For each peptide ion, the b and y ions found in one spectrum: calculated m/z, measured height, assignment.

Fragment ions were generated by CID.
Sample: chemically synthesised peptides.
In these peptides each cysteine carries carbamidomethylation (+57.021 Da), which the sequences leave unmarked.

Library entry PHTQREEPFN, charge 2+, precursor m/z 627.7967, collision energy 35
235.119 55 b2
280.129 5 y2
336.167 3 b3
375.188 1 b6(2+)
377.182 46 y3
396.188 1 y6(2+)
439.709 4 b7(2+)
464.225 3 b4
488.236 13 b8(2+)
506.225 3 y4
561.770 100 b9(2+)
579.270 34 y9(2+)
635.267 1 y5
749.369 11 b6
791.368 5 y6
878.411 84 b7
919.427 11 y7
975.464 1 b8
1020.474 55 y8
1122.533 3 b9
1157.533 1 y9

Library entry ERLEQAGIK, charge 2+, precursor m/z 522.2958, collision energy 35
147.113 3 y1
194.631 1 y4(2+)
260.197 13 y2
286.151 16 b2
317.218 13 y3
323.182 3 y6(2+)
328.672 5 b5(2+)
364.190 8 b6(2+)
379.724 18 y7(2+)
388.255 18 y4
392.701 11 b7(2+)
399.235 16 b3
449.243 23 b8(2+)
457.775 95 y8(2+)
516.314 29 y5
528.278 12 b4
645.357 11 y6
656.336 14 b5
727.373 19 b6
758.441 18 y7
784.395 58 b7
897.479 100 b8
914.542 17 y8

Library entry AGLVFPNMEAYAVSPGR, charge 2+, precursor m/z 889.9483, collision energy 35
329.193 9 y3
341.218 6 b4
416.225 37 y4
475.241 1 y9(2+)
488.287 18 b5
515.294 7 y5
585.340 2 b6
586.331 14 y6
597.782 1 y11(2+)
646.309 11 y12(2+)
699.382 1 b7
719.843 47 y13(2+)
749.394 8 y7
769.377 5 y14(2+)
820.431 7 y8
825.919 3 y15(2+)
830.423 5 b8
854.430 6 y16(2+)
949.474 9 y9
959.466 3 b9
1030.503 5 b10
1080.514 3 y10
1193.566 10 b11
1194.557 8 y11
1264.603 5 b12
1291.610 100 y12
1363.672 35 b13
1438.678 33 y13
1450.703 10 b14
1537.747 2 y14
1547.756 1 b15
1604.778 1 b16
1650.831 1 y15
1707.852 1 y16

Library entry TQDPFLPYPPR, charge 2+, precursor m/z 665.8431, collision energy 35
230.114 8 b2
272.172 3 y2
315.174 1 y5(2+)
345.140 17 b3
369.224 32 y3
371.716 1 y6(2+)
442.193 2 b4
445.250 2 y7(2+)
493.777 4 y8(2+)
532.288 7 y4
551.290 17 y9(2+)
589.262 6 b5
615.319 2 y10(2+)
629.341 100 y5
702.346 64 b6
742.425 9 y6
799.398 3 b7
889.493 7 y7
962.462 33 b8
986.546 55 y8
1059.515 2 b9
1101.573 47 y9
1156.567 5 b10
1229.631 1 y10

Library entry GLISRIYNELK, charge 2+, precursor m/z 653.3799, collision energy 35
260.197 22 y2
264.169 1 b5(2+)
284.197 3 b3
333.676 1 y5(2+)
371.229 5 b4
389.239 3 y3
390.219 1 y6(2+)
402.242 1 b7(2+)
459.264 1 b8(2+)
468.269 1 y7(2+)
503.282 8 y4
511.785 2 y8(2+)
523.785 7 b9(2+)
527.330 7 b5
568.327 9 y9(2+)
580.327 1 b10(2+)
624.869 4 y10(2+)
640.414 9 b6
666.346 5 y5
779.430 5 y6
803.477 18 b7
917.520 16 b8
935.531 2 y7
1022.563 8 y8
1046.563 100 b9
1135.647 3 y9
1159.647 53 b10
1248.731 1 y10

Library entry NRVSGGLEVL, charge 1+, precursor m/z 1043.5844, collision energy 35
360.213 1 y3
370.220 1 b3
457.252 3 b4
473.297 1 y4
514.273 3 b5
530.318 1 y5
571.295 3 b6
587.340 1 y6
674.372 1 y7
684.379 8 b7
773.440 1 y8
813.421 100 b8
912.490 30 b9
929.541 7 y9

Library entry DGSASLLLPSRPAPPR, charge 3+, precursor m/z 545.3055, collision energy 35
173.056 1 b2
175.119 1 y1
185.116 1 y3(2+)
220.634 1 y4(2+)
260.088 2 b3
269.161 1 y5(2+)
272.172 1 y2
331.125 4 b4
347.211 1 y6(2+)
369.224 2 y3
390.727 1 y7(2+)
418.157 4 b5
439.254 62 y8(2+)
440.262 25 y4
495.796 51 y9(2+)
531.241 14 b6
537.314 9 y5
549.301 1 b11(2+)
552.338 68 y10(2+)
608.880 30 y11(2+)
633.346 1 b13(2+)
644.325 14 b7
652.396 100 y12(2+)
687.914 20 y13(2+)
731.430 9 y14(2+)
757.409 16 b8
759.941 2 y15(2+)
780.448 1 y7
854.462 1 b9
877.500 1 y8
941.494 1 b10
990.584 1 y9
1097.595 1 b11
1374.822 1 y13

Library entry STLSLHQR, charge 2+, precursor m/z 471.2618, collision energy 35
175.119 8 y1
189.087 9 b2
277.164 4 y4(2+)
302.171 3 b3
303.178 35 y2
320.177 1 b6(2+)
320.680 17 y5(2+)
377.222 100 y6(2+)
384.206 1 b7(2+)
389.203 8 b4
427.746 17 y7(2+)
440.236 73 y3
502.287 4 b5
553.320 34 y4
639.346 20 b6
640.353 99 y5
753.437 39 y6
767.405 10 b7
854.484 1 y7